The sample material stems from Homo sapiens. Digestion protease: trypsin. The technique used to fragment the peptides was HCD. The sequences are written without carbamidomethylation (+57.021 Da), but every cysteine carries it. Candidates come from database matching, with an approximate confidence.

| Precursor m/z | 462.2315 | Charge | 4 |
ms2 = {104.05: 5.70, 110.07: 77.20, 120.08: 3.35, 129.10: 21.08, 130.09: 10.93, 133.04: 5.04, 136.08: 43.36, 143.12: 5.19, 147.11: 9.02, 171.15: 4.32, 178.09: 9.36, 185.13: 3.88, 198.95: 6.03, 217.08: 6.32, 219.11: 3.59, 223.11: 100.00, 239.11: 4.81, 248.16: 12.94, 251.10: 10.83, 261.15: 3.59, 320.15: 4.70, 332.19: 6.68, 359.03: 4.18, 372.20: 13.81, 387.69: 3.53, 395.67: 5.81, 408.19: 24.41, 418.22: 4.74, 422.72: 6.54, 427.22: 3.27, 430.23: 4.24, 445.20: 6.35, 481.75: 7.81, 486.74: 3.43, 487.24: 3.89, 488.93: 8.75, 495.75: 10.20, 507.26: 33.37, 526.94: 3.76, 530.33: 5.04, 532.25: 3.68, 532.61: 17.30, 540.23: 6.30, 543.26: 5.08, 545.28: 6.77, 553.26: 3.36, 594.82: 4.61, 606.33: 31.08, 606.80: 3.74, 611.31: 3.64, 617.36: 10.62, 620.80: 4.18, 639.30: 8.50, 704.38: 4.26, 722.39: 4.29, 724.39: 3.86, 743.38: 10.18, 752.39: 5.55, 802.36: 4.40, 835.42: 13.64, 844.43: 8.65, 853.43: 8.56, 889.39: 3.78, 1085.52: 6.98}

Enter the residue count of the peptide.
Length: 15 residues.

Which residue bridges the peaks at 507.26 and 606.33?
The distance between the peaks is 99.07, which fits the residue mass of valine (V), 99.07.

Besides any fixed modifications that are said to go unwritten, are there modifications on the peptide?
No, there is none to report.

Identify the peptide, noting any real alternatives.
SYMHRDVITHVVCTK
Confidence in the match: 99%

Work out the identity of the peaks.
mz,ion
147.11,y1
248.16,y2
408.19,y3
507.26,y4
606.33,y5
743.38,y6
372.20,y6^2
844.43,y7
422.72,y7^2
488.93,y12^3
532.61,y13^3
251.10,b2
395.67,b6^2
889.39,b7
445.20,b7^2
620.80,b10^2
129.10,y1-H2O
130.09,y1-NH3
1085.52,b9-H2O
543.26,b9-H2O^2
223.11,a2
239.11,int. TH
540.23,int. MHRD
104.05,immonium M
110.07,immonium H
133.04,immonium C(cam)
136.08,immonium Y